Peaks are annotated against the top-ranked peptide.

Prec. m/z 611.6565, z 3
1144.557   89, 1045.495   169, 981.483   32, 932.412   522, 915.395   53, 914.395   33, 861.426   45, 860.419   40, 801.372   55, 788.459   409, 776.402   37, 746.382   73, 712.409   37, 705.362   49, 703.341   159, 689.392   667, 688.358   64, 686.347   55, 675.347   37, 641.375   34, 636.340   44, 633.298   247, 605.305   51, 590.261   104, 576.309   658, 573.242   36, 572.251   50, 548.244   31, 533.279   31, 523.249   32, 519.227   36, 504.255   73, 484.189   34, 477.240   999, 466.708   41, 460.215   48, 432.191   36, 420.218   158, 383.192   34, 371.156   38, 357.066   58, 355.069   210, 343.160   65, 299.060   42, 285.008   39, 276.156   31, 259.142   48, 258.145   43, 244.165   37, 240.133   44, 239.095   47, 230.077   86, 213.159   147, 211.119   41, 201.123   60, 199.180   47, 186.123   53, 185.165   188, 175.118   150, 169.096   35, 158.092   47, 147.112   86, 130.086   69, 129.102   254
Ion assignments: 175.12 -> y1, 420.22 -> y4, 477.24 -> y5, 576.31 -> y6, 689.39 -> y7, 788.46 -> y8, 432.19 -> b3, 519.23 -> b4, 590.26 -> b5, 703.34 -> b6, 932.41 -> b8, 466.71 -> b8++, 1045.50 -> b9, 523.25 -> b9++, 1144.56 -> b10, 158.09 -> y1-NH3, 259.14 -> y2-NH3, 460.22 -> y5-NH3, 572.25 -> b5-H2O, 914.40 -> b8-H2O, 915.40 -> b8-NH3, 675.35 -> a6, 185.17 -> internal IV-CO, 213.16 -> internal IV, 230.08 -> internal ND, 343.16 -> internal IND
Potential peptides:
1. (cam)-MDKSAINDIVLVGGSTR (confidence 0.70)
Neutral mass: 1831.948 Da

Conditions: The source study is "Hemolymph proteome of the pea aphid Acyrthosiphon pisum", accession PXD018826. Source organism: Acyrthosiphon pisum. Conditions of this sample: strain: LL01; material: hemolymph; extract: hemolymph supernatant, 2D gel spot, trypsin digest; fraction: 2D gel spot 7. The proteins were cleaved with trypsin. Instrument of acquisition: Q Exactive.